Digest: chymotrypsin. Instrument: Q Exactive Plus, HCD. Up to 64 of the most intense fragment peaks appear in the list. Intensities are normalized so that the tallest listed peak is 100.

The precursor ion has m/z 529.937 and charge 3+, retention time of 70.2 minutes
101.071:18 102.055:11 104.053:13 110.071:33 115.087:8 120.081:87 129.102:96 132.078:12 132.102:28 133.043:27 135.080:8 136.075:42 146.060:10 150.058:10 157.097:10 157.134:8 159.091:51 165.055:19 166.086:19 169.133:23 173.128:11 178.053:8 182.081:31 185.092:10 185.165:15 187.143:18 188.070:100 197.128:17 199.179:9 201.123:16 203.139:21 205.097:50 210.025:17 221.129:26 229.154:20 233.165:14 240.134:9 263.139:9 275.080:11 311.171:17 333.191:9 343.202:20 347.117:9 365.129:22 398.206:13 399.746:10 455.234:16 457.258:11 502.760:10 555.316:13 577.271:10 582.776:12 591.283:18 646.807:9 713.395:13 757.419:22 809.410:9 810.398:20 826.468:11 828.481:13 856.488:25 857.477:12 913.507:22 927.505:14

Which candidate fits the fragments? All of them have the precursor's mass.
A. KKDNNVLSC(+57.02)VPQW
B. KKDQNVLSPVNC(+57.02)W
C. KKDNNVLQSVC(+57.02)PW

Option B: KKDQNVLSPVNC(+57.02)W. A count of matched b and y ions gives 2 for A, 8 for B and 2 for C.

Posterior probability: 99%
Labelled peaks: {"b_2^2": 129.102, "imm(W)": 159.091, "y_1": 205.097, "imm(C(cam))": 133.043, "b_8": 913.507, "y_2": 365.129, "imm(Q)": 101.071, "internal PVN": 311.171, "b_10^2": 555.316, "b_6": 713.395, "internal SPVN": 398.206, "b_7": 826.468, "b_8^2": 457.258, "y_2-H2O": 347.117}